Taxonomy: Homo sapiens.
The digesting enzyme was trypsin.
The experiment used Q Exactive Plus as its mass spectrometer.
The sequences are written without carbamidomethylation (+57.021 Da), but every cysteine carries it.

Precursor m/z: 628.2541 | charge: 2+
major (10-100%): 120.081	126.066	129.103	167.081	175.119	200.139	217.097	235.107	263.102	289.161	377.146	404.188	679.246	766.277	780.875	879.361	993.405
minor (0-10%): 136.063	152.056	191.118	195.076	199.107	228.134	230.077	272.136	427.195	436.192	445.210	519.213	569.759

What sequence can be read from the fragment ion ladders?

At charge 2+, a precursor m/z of 628.2541 gives a neutral mass of 1254.494 Da.

y ions: C-terminus first, starting mass water plus a proton (19.018):
y1 175.119: +156.101 = R
y2 289.161: +114.042 = N
y3 404.188: +115.027 = D
y4 519.213: +115.025 = D
y5 679.246: +160.033 = C(+57.02)
y6 766.277: +87.031 = S
y7 879.361: +113.084 = L/I
y8 993.405: +114.044 = N
Subtract the last y ion from the whole peptide (MH+): 262.10 = a gap, perhaps D + F, or M + M

b ladder from the N-terminus, baseline proton = 1.007:
b2 263.102: +262.095 = a gap, perhaps D + F, or M + M
b3 377.146: +114.044 = N

Sequence with mass gaps: {262.095}NLSCDDNR. Read L as L or I.

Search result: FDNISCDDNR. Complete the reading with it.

The gap of 262.095 is FD, calculated 262.095.
The peptide's calculated mass is 1254.494 Da.

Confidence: 99%
Peak annotations:
* 175.119 = y1
* 289.161 = y2
* 404.188 = y3
* 519.213 = y4
* 679.246 = y5
* 766.277 = y6
* 879.361 = y7
* 993.405 = y8
* 263.102 = b2
* 377.146 = b3
* 272.136 = y2-NH3
* 235.107 = a2
* 200.139 = int(NI-CO)
* 228.134 = int(NI)
* 230.077 = int(DN)
* 120.081 = imm(F)